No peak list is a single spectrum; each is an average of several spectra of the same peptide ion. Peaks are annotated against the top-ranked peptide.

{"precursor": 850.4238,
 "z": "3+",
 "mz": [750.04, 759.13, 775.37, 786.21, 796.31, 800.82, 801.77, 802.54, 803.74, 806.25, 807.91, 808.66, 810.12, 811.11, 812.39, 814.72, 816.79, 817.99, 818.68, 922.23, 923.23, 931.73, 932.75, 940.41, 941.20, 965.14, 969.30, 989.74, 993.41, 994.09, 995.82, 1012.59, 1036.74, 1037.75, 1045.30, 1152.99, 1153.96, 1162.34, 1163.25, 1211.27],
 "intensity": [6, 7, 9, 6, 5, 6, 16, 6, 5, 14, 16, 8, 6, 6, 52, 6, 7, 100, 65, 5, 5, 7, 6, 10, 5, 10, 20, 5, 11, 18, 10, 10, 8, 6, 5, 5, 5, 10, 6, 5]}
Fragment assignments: {"810.12": "y13(2+)", "817.99": "precursor-H3PO4(3+)", "995.82": "y17-H3PO4(2+)", "1162.34": "y20-H3PO4(2+)", "1211.27": "y20(2+)"}
Best hit: KSMDKDIIQVDKDKS[+79.9663]FTLTEK, tentative or KSMDKDIIQVDKDKSFT[+79.9663]LTEK, doubtful or KSMDKDIIQVDKDKSFTLT[+79.9663]EK, doubtful or KS[+79.9663]MDKDIIQVDKDKSFTLTEK, doubtful
These differ only in where the modification sits.

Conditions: Sample: Plasmodium falciparum. Tandem mass spectra were obtained by CID. Low-resolution MS/MS; allow 0.5 m/z on fragment masses.